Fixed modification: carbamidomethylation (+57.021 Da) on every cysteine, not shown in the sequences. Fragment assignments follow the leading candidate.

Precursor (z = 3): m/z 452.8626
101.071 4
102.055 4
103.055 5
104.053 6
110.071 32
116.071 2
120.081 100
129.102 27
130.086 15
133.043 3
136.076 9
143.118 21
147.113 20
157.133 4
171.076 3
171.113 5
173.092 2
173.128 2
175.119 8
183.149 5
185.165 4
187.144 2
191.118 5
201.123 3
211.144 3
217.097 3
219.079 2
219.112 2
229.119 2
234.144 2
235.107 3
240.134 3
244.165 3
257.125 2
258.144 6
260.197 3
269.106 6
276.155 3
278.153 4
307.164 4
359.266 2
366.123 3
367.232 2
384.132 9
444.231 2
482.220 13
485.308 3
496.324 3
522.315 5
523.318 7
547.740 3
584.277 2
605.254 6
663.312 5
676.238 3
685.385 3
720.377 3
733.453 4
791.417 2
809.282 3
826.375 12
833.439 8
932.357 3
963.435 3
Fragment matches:
147.11,y1 +K
278.15,y2 +M
663.31,y5 +EQQ
826.38,y6 +Y
963.44,y7 +H
482.22,y7²⁺
547.74,y8²⁺ +M
605.25,y9²⁺ +D
129.10,y1-H2O
130.09,y1-NH3
235.11,a2
257.13,internal QQ
269.11,internal MH
384.13,internal DMH
101.07,imm Q
102.06,imm E
104.05,imm M
110.07,imm H
120.08,imm F
136.08,imm Y
Leading candidate: FDMHYEQQMK
ID confidence: 0.99
Modified residues: none
Molecular formula: C59H85N15O18S2
Monoisotopic mass: 1355.5638 Da
Backbone bonds with an ion: 7 of 9
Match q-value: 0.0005
Precursor neutral mass: 1355.566 Da
Residues whose order the peaks leave open: E6-Q8

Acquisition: Proteins were digested with trypsin. The instrument was Q Exactive HF-X.